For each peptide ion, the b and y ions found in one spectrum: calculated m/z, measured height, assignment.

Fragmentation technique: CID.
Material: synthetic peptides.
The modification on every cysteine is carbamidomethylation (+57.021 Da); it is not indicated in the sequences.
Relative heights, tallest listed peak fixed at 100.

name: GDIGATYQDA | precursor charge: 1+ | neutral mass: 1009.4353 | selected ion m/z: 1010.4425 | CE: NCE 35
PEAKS
921.395   100 "b9";
806.368   80 "b8";
678.309   66 "b7";
597.251   24 "y5";
838.394   24 "y8";
725.310   23 "y7";
515.246   18 "b6";
496.204   17 "y4";
668.289   5 "y6";
333.140   4 "y3";
414.198   4 "b5";
343.161   1 "b4";
953.421   1 "y9"

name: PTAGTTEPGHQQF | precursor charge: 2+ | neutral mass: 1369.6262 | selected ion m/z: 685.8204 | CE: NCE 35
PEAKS
713.337   100 "y6";
603.281   44 "b12(2+)";
658.304   35 "b7";
943.427   16 "y8";
637.294   13 "y12(2+)";
949.437   13 "b10";
1172.533   11 "y11";
1077.496   10 "b11";
1101.496   10 "y10";
842.379   9 "y7";
539.252   8 "b11(2+)";
1044.474   6 "y9";
529.262   5 "b6";
559.262   5 "y4";
616.284   5 "y5";
586.770   4 "y11(2+)";
428.214   3 "b5";
270.145   2 "b3";
294.145   2 "y2";
327.166   2 "b4";
422.203   2 "y3";
475.222   2 "b10(2+)";
357.172   1 "y6(2+)";
551.252   1 "y10(2+)";
812.378   1 "b9";
1273.581   1 "y12"

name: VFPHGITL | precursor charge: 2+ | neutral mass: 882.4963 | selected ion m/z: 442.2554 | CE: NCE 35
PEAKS
637.367   100 "y6";
247.144   31 "b2";
651.361   26 "b6";
752.409   22 "b7";
233.150   18 "y2";
376.708   18 "b7(2+)";
132.102   5 "y1";
540.314   4 "y5";
784.435   4 "y7";
392.721   3 "y7(2+)";
403.255   3 "y4";
481.256   3 "b4";
319.187   2 "y6(2+)"

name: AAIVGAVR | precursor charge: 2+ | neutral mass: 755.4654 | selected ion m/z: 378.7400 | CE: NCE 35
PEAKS
402.246   100 "y4";
501.314   71 "y5";
355.234   70 "b4";
307.703   60 "y6(2+)";
256.166   36 "b3";
614.398   28 "y6";
345.224   11 "y3";
143.081   9 "b2";
412.255   8 "b5";
175.119   6 "y1";
274.187   4 "y2";
582.361   4 "b7";
483.293   3 "b6";
343.221   2 "y7(2+)"

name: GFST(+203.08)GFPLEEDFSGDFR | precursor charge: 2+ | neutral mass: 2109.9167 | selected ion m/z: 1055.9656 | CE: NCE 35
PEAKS
1311.585   100 "y11";
972.406   12 "y8";
1027.455   12 "y16(2+)";
322.187   9 "y2";
728.336   9 "y6";
1101.448   8 "y9";
494.236   6 "y4";
581.268   6 "y5";
843.363   6 "y7";
1458.654   6 "y12";
800.346   4 "b6";
1515.675   4 "y13";
910.405   3 "y14(2+)";
1617.696   3 "b13";
1936.812   2 "b16";
1268.568   1 "b10";
1383.595   1 "b11"

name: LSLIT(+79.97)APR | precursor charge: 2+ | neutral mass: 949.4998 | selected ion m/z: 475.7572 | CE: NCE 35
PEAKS
375.699   100 "y6(2+)";
427.292   59 "b4";
750.391   49 "y6";
637.307   37 "y5";
524.223   34 "y4";
343.209   23 "y3";
272.172   19 "y2";
201.123   17 "b2";
419.215   15 "y7(2+)";
837.423   14 "y7";
314.207   12 "b3";
175.119   4 "y1";
679.343   2 "b6";
262.615   1 "y4(2+)";
319.157   1 "y5(2+)";
776.395   1 "b7"

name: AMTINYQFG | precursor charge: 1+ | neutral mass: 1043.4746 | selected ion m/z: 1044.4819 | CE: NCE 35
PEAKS
969.450   100 "b8";
822.381   58 "b7";
694.323   44 "b6";
628.273   24 "y5";
514.230   21 "y4";
842.404   21 "y7";
741.357   13 "y6";
531.260   9 "b5";
351.166   5 "y3";
417.217   2 "b4";
973.445   2 "y8"

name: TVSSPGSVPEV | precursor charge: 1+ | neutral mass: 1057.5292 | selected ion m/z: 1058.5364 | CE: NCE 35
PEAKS
715.362   100 "b8";
684.356   48 "y7";
941.457   11 "b10";
771.388   8 "y8";
858.420   7 "y9";
344.182   4 "y3";
616.294   4 "b7";
443.250   2 "y4"

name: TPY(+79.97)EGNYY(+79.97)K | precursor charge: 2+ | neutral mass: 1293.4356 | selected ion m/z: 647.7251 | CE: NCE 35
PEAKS
597.201   100 "y8(2+)";
724.270   29 "y5";
1096.342   25 "y7";
390.142   16 "y2";
548.675   12 "y7(2+)";
553.206   11 "y3";
571.180   11 "b4";
853.313   11 "y6";
905.308   8 "b7";
442.137   6 "b3";
742.244   5 "b6";
1148.337   4 "b8";
199.108   3 "b2";
628.201   3 "b5";
667.249   3 "y4";
427.160   1 "y6(2+)";
1193.395   1 "y8"

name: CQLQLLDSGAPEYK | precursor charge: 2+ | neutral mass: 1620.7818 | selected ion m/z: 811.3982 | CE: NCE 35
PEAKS
536.271   100 "y4";
1086.525   64 "b10";
866.389   47 "y8";
979.473   42 "y9";
1092.557   36 "y10";
751.362   26 "y7";
1220.616   20 "y11";
1333.700   18 "y12";
756.407   17 "b6";
643.323   16 "b5";
664.330   16 "y6";
402.181   15 "b3";
871.434   15 "b7";
530.239   11 "b4";
310.176   10 "y2";
289.096   8 "b2";
607.309   8 "y5";
1312.620   8 "b12";
958.466   6 "b8";
1015.488   6 "b9";
1475.683   6 "b13";
439.219   2 "y3";
1183.578   1 "b11"

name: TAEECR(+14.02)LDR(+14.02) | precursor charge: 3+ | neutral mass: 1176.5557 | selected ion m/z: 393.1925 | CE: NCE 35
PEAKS
503.243   100 "y7(2+)";
538.761   15 "y8(2+)";
173.092   10 "b2";
438.721   10 "y6(2+)";
374.200   6 "y5(2+)";
381.166   2 "b6(2+)"

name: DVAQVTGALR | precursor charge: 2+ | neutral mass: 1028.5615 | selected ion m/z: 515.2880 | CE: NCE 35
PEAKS
616.378   100 "y6";
416.262   78 "y4";
815.473   73 "y8";
408.240   65 "y8(2+)";
414.198   48 "b4";
215.103   46 "b2";
614.314   46 "b6";
744.436   44 "y7";
286.140   31 "b3";
288.203   23 "y2";
855.457   20 "b9";
175.119   19 "y1";
359.240   16 "y3";
372.722   16 "y7(2+)";
742.373   15 "b8";
671.336   8 "b7";
457.775   4 "y9(2+)";
259.158   2 "y5(2+)"

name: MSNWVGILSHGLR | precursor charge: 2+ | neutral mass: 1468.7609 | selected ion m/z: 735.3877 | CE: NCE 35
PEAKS
852.505   100 "y8";
951.573   39 "y9";
682.399   36 "y6";
569.315   33 "y5";
626.352   12 "y11(2+)";
482.283   11 "y4";
519.202   10 "b4";
795.484   9 "y7";
618.270   8 "b5";
669.867   8 "y12(2+)";
345.224   6 "y3";
1137.653   6 "y10";
675.292   5 "b6";
333.123   4 "b3";
788.376   4 "b7";
1125.551   4 "b10";
1295.656   4 "b12";
901.460   3 "b8";
988.492   2 "b9";
476.290   1 "y9(2+)"